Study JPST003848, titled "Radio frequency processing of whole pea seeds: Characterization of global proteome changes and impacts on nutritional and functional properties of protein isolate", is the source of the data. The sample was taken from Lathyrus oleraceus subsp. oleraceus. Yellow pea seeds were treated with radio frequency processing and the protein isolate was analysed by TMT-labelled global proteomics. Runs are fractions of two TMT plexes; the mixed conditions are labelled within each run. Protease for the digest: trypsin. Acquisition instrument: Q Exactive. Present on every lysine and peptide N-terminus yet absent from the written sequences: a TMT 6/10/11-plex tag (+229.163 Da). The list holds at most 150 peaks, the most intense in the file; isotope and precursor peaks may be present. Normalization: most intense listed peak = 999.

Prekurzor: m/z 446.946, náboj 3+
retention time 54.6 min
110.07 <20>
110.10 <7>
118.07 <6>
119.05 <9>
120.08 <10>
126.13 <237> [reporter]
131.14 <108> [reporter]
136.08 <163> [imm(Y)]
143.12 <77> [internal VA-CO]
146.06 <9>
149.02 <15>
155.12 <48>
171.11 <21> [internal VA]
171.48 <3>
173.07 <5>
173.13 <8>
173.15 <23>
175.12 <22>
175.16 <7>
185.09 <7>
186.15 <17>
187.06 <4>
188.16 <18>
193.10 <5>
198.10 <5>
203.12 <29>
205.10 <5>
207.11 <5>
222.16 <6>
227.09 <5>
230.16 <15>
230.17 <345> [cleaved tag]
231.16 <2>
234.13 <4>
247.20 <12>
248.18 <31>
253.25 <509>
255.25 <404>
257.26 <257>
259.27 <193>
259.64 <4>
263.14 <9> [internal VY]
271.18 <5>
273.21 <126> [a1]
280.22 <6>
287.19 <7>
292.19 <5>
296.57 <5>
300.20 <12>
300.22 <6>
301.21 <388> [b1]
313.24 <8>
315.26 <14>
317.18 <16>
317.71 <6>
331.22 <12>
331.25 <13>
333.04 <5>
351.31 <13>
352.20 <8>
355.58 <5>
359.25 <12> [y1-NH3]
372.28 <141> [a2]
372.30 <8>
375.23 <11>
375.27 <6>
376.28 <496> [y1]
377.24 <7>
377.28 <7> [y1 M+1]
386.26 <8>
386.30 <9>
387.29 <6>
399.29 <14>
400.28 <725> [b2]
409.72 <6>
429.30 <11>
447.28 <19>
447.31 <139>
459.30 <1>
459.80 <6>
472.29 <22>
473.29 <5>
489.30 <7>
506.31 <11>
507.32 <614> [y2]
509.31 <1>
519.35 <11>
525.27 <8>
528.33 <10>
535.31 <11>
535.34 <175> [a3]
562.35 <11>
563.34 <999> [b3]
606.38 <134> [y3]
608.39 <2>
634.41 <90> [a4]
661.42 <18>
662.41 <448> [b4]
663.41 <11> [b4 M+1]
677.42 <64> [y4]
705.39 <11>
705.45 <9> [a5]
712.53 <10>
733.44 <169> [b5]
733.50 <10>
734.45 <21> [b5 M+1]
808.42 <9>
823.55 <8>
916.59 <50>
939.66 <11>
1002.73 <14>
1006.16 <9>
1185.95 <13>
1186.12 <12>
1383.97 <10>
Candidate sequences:
- AVYVAVMK	99%
Explained intensity: 70% | Backbone bonds with an ion: 7 of 7 | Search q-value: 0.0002 | Stretches of unproven order: none